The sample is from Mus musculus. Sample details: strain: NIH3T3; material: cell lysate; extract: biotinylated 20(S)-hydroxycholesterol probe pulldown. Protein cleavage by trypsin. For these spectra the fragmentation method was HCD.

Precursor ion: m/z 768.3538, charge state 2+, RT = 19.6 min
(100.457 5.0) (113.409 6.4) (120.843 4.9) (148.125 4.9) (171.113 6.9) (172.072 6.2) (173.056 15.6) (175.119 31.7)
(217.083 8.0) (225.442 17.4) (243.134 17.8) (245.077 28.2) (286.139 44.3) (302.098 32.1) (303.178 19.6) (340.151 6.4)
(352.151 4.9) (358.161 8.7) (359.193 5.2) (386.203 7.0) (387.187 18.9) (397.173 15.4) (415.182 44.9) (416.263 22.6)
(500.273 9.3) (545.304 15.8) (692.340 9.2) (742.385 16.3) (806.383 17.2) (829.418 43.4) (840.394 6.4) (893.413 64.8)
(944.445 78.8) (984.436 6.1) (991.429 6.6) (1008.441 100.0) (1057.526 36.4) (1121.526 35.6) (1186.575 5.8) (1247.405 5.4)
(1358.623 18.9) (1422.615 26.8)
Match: IGDELDSNM[Oxidation]ELQR, probability 0.99
Chemical formula: C61H102N18O26S
Cleavages seen: 12 of 12
Organism: Mus musculus
Measured neutral mass: 1534.693 Da
Marked peaks: 175.119 = y1; 303.178 = y2; 416.263 = y3; 545.304 = y4; 692.340 = y5; 806.383 = y6; 893.413 = y7; 1008.441 = y8; 1121.526 = y9; 1422.615 = y12; 171.113 = b2; 286.139 = b3; 415.182 = b4; 742.385 = y6-CH4SO; 829.418 = y7-CH4SO; 944.445 = y8-CH4SO; 1057.526 = y9-CH4SO; 1186.575 = y10-CH4SO; 1358.623 = y12-CH4SO; 397.173 = b4-H2O; 387.187 = a4; 173.056 = internal-GD; 217.083 = internal-DE-CO; 243.134 = internal-EL; 245.077 = internal-DE; 302.098 = internal-GDE; 340.151 = internal-DEL-H2O; 358.161 = internal-DEL